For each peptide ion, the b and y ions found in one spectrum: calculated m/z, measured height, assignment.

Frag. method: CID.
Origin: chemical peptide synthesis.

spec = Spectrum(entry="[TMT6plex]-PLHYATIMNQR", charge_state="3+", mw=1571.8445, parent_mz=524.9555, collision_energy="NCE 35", x=[175.119,289.187,370.718,381.700,406.237,417.220,440.307,456.761,498.750,513.303,548.261,577.366,578.823,635.844,661.345,699.874,740.429,762.393,833.430,912.514,996.493,1025.598,1156.639], h=[27,49,70,5,68,22,30,30,8,19,51,59,59,5,24,100,5,54,32,5,8,5,3], ann=["y1","b3^2","b4^2","y6^2","b5^2","y3","b2","b6^2","y8^2","b7^2","y4","b3","b8^2","b9^2","y5","b10^2","b4","y6","y7","b6","y8","b7","b8"])

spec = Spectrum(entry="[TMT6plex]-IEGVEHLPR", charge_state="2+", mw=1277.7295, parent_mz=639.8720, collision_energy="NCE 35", x=[272.172,343.254,375.716,385.256,404.227,447.748,468.749,472.297,504.290,522.315,529.318,552.816,628.387,651.357,750.426,757.429,807.447,894.488,936.490,1007.572,1104.625], h=[18,16,1,9,2,35,1,35,10,100,8,4,21,7,4,94,49,39,49,72,11], ann=["y2","b1","y6^2","y3","y7^2","b6^2","y8^2","b2","b7^2","y4","b3","b8^2","b4","y5","y6","b5","y7","b6","y8","b7","b8"])

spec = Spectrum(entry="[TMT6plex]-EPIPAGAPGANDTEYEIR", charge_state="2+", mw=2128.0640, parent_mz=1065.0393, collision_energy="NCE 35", x=[359.213,456.266,555.757,569.350,580.309,632.794,666.402,668.312,709.352,732.342,737.440,780.868,794.461,810.399,837.410,865.498,885.936,925.426,1019.572,1039.469,1090.609,1110.506,1167.528,1204.652,1264.580,1319.679,1335.618,1392.639,1420.727,1463.676,1549.770,1560.729,1770.866,1841.875,1954.960], h=[29,25,1,57,14,12,3,1,11,2,17,18,20,60,15,64,9,5,7,6,6,3,6,3,100,29,7,21,3,4,7,84,56,8,6], ann=["b1","b2","y9^2","b3","y4","y11^2","b4","y12^2","y5","y14^2","b5","y15^2","b6","y6","y16^2","b7","y17^2","y7","b9","y8","b10","y9","y10","b11","y11","b12","y12","y13","b13","y14","b14","y15","y17","b16","b17"])

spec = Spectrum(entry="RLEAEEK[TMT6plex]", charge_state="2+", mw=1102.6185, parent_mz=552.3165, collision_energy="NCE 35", x=[270.192,376.276,399.235,417.724,470.272,474.266,505.318,599.315,634.361,705.398,728.357,834.441,947.525], h=[12,83,49,5,14,7,71,59,10,76,51,20,100], ann=["b2","y1","b3","y5^2","b4","y6^2","y2","b5","y3","y4","b6","y5","y6"])

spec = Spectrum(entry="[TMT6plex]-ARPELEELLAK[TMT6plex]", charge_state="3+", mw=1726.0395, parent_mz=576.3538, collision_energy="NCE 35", x=[229.158,277.684,342.206,376.276,398.748,447.313,457.308,463.269,527.790,554.361,560.397,584.332,640.874,673.481,676.393,683.404,796.488,802.524,925.530,931.566,1044.650,1054.573,1167.657,1280.741,1351.778], h=[3,1,13,37,4,81,4,44,100,6,46,29,43,24,26,2,1,13,2,2,3,7,7,1,2], ann=["b2^2","b3^2","b4^2","y1","b5^2","y2","b2","b6^2","b7^2","b3","y3","b8^2","b9^2","y4","b10^2","b4","b5","y5","b6","y6","y7","b7","b8","b9","b10"])

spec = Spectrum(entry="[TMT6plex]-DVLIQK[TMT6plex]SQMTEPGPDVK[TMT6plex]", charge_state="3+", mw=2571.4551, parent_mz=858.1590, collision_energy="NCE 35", x=[344.216,345.197,376.276,421.253,444.266,475.344,557.350,578.379,590.371,601.818,621.895,670.434,685.924,687.424,744.445,751.444,798.492,801.968,841.498,866.489,887.992,915.016,943.526,952.022,970.541,992.053,1008.564,1049.566,1065.106,1071.588,1099.101,1114.640,1155.750,1202.629,1242.782,1330.687,1370.841,1417.719,1501.881,1602.929,1731.972], h=[2,10,14,11,13,46,17,13,3,2,7,12,37,20,10,45,8,38,100,36,4,7,20,17,5,1,12,61,14,14,5,12,2,7,2,3,4,5,1,2,10], ann=["y4^2","b1","y1","y6^2","b2","y2","b3","b6^2","y3","y9^2","b7^2","b4","b8^2","y4","y5","b9^2","b5","b10^2","y6","b11^2","y12^2","b12^2","b13^2","y13^2","y7","b14^2","y14^2","b15^2","y15^2","y8","b16^2","y16^2","b6","y9","b7","y10","b8","y11","b9","b10","b11"])

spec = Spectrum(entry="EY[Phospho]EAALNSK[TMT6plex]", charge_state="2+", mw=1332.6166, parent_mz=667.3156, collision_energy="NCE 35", x=[345.721,373.080,376.276,463.308,481.279,502.122,573.159,577.351,602.794,644.196,690.435,757.280,761.472,832.509,871.323,958.355,961.552], h=[1,7,27,48,1,8,10,100,3,31,56,31,26,13,12,7,9], ann=["y4^2","b2","y1","y2","y7^2","b3","b4","y3","y8^2","b5","y4","b6","y5","y6","b7","b8","y7"])

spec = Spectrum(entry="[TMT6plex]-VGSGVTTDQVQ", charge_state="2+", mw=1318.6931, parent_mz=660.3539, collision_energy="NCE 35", x=[246.145,329.239,374.203,386.260,473.292,489.230,530.314,590.278,629.382,691.326,730.430,790.394,831.477,847.416,934.448,946.504,991.469,1074.563,1173.631], h=[12,11,5,3,11,17,11,21,99,34,17,19,30,8,4,11,9,45,100], ann=["y2","b1","y3","b2","b3","y4","b4","y5","b5","y6","b6","y7","b7","y8","y9","b8","y10","b9","b10"])

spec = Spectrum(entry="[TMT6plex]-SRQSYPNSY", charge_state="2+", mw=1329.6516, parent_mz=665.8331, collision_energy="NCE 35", x=[269.113,317.202,344.701,383.156,426.232,473.303,474.759,480.209,531.780,575.296,601.362,643.272,688.394,851.457,858.363,1014.464,1062.553,1149.585], h=[5,5,7,3,24,11,21,48,100,92,7,35,13,91,1,4,15,3], ann=["y2","b1","b4^2","y3","b5^2","b2","b6^2","y4","b7^2","b8^2","b3","y5","b4","b5","y7","y8","b7","b8"])

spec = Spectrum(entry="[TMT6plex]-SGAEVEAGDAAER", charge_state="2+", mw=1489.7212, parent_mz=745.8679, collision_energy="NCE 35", x=[304.162,317.202,345.164,374.224,375.199,445.261,446.236,561.263,574.303,618.284,673.372,689.321,802.414,818.364,873.452,917.432,930.473,1045.500,1046.475,1116.537,1117.512,1174.533,1187.574,1316.617], h=[1,5,1,5,2,8,80,3,32,6,18,31,40,11,12,21,6,100,30,9,7,12,9,22], ann=["y2","b1","y7^2","b2","y3","b3","y4","y5","b4","y6","b5","y7","b6","y8","b7","y9","b8","b9","y10","b10","y11","y12","b11","b12"])

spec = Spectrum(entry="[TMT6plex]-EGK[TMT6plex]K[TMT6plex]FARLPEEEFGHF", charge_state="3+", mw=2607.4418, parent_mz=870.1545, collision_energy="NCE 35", x=[303.145,359.213,360.167,507.235,636.278,639.413,674.931,752.982,765.320,773.492,809.524,858.050,922.572,987.093,991.416,1051.614,1097.115,1104.500,1125.625,1130.750,1153.659], h=[4,1,2,4,1,2,1,11,5,2,21,4,22,26,2,45,1,2,33,5,100], ann=["y2","b1","y3","y4","y5","b5^2","b6^2","b7^2","y6","b3","b8^2","b9^2","b10^2","b11^2","y8","b12^2","y14^2","y9","y15^2","b4","b14^2"])

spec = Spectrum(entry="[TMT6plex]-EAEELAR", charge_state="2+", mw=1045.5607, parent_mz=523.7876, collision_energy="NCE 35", x=[175.119,246.156,359.240,430.250,488.283,559.292,617.325,688.362,801.419,872.456], h=[30,2,68,11,48,56,9,100,49,63], ann=["y1","y2","y3","b2","y4","b3","y5","y6","b5","b6"])

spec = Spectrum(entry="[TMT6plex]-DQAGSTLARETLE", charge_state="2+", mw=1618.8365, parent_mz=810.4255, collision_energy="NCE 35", x=[261.145,345.197,362.192,473.256,538.783,544.293,565.312,574.301,601.314,629.833,638.331,647.336,680.357,688.346,718.373,736.899,789.394,831.457,902.478,932.505,973.515,1019.537,1076.558,1129.616,1147.595,1258.659,1275.654], h=[1,52,7,26,1,23,30,5,15,37,7,8,59,16,16,100,43,11,29,9,29,13,46,4,38,29,49], ann=["y2","b1","y3","b2","y10^2","b3","b9^2","y11^2","b4","b10^2","y12^2","y5","b11^2","b5","y6","b12^2","b6","y7","b7","y8","b8","y9","y10","b9","y11","b10","y12"])

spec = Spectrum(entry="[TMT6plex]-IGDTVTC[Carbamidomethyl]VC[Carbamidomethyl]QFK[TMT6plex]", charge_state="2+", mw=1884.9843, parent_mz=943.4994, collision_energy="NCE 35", x=[343.254,376.276,400.276,515.303,523.344,616.350,651.403,715.419,772.376,811.433,816.466,910.502,976.497,1070.532,1075.566,1171.580,1235.596,1270.649,1363.655,1371.696,1486.723,1510.723,1543.745], h=[8,20,9,100,16,17,9,20,4,31,13,15,11,20,16,39,9,12,11,95,5,14,30], ann=["b1","y1","b2","b3","y2","b4","y3","b5","y11^2","y4","b6","y5","b7","y6","b8","y7","b9","y8","b10","y9","y10","b11","y11"])